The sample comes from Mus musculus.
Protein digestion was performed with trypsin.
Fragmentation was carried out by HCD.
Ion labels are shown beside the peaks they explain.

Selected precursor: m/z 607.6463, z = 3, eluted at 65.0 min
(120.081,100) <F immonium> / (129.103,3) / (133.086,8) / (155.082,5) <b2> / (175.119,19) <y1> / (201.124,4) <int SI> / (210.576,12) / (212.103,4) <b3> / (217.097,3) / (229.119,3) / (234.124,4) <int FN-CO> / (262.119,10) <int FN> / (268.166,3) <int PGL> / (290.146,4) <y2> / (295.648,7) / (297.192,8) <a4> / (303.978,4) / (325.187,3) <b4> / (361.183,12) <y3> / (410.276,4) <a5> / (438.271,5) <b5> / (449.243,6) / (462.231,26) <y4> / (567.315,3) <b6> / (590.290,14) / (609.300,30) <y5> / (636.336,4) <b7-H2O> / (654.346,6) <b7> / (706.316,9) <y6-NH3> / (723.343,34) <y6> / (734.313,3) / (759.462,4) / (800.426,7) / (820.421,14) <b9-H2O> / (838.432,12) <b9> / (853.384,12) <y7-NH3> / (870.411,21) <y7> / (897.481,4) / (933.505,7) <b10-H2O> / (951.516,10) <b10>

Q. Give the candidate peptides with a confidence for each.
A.
1. GPGLLESPSIFNFTADR | 0.99

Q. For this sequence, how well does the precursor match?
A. Compared with the calculated m/z (607.6441), the error amounts to +3.6 ppm.